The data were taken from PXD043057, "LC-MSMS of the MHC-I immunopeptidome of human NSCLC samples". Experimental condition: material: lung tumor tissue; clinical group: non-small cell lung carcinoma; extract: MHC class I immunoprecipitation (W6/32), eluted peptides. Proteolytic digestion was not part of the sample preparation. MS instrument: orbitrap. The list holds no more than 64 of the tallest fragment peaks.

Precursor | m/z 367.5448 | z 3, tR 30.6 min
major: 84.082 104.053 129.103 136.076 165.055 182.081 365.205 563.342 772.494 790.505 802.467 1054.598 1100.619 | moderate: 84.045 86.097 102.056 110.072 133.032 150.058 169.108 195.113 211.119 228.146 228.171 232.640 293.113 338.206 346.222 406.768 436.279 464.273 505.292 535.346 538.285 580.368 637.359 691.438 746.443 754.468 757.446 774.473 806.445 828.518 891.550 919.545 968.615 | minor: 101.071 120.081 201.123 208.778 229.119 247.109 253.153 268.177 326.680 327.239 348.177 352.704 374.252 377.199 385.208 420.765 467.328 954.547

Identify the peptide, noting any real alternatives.
ARHVVKVEY
Est. probability: 99%

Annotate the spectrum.
* 365.21 = b3
* 136.08 = Y immonium
* 563.34 = b5
* 182.08 = y1
* 1100.62 = parent
* 772.49 = b7-18
* 84.08 = K-17 immonium
* 790.51 = b7
* 464.27 = b4
* 228.15 = b2
* 691.44 = b6
* 919.55 = b8
* 637.36 = y5
* 538.29 = y4
* 102.06 = E immonium
* 110.07 = H immonium
* 891.55 = a8
* 84.05 = E-18 immonium
* 211.12 = b2-17
* 228.17 = internal VK
* 535.35 = a5
* 346.22 = b6^2
* 436.28 = a4
* 293.11 = y2-18
* 232.64 = b4^2
* 229.12 = internal VE
* 327.24 = internal VVK
* 348.18 = b3-17
* 201.12 = internal VE-28

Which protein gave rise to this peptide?
Serine/threonine-protein kinase VRK2 (VRK2, Q86Y07), residues 56 to 64.

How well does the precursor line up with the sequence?
The calculated m/z comes out at 367.5452, for an error of -1.1 ppm.

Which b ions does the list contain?
b2, b3, b4, b5, b6, b7 and b8.

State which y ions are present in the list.
y1, y4 and y5.